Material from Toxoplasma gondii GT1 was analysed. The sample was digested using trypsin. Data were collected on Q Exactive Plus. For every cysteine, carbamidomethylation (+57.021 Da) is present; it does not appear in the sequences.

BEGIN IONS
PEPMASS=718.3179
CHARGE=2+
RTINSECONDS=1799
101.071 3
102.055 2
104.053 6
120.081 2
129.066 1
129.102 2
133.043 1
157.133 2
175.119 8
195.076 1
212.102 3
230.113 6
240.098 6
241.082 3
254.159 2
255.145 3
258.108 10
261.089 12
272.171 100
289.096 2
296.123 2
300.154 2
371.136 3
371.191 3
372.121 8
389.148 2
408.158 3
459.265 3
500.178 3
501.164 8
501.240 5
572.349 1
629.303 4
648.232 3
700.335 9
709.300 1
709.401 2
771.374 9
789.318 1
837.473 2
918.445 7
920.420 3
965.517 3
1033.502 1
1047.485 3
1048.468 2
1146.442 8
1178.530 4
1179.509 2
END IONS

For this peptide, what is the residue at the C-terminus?
Residue: arginine (R).

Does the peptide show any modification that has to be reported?
No, nothing to report.

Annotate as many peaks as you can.
175.119 y1; 272.171 y2; 501.240 y5; 629.303 y6; 700.335 y7; 771.374 y8; 918.445 y9; 1047.485 y10; 1178.530 y11; 258.108 b2; 389.148 b3; 254.159 y2-H2O; 255.145 y2-NH3; 240.098 b2-H2O; 241.082 b2-NH3; 371.136 b3-H2O; 372.121 b3-NH3; 500.178 b4-H2O; 501.164 b4-NH3; 648.232 b5-NH3; 789.318 b7-H2O; 1146.442 b11-H2O; 101.071 a1; 230.113 a2; 261.089 int(EM); 408.158 int(MEF); 102.055 E immonium; 104.053 M immonium; 120.081 F immonium

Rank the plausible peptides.
QEMEFAAQGGDPR, probability 99%

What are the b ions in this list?
b2 and b3.

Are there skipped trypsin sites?
Zero missed sites.

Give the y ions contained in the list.
y1, y2, y5, y6, y7, y8, y9, y10 and y11.